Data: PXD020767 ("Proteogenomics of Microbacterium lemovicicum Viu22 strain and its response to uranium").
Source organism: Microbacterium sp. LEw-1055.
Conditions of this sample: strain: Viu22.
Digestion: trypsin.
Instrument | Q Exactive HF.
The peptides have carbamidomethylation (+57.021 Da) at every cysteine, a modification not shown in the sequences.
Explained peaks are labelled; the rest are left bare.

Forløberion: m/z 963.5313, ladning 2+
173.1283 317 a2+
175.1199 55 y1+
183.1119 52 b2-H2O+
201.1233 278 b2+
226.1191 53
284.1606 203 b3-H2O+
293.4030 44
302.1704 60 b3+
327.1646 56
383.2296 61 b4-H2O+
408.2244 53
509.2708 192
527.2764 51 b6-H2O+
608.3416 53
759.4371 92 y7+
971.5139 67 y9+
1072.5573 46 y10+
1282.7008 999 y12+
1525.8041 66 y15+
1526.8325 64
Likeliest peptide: TVTVGSVPLTPDEVVSVAR (prob. 90%)
PTMs: none
Theoretical neutral mass: 1925.0470 Da
Precursor mass error: +0.6 ppm
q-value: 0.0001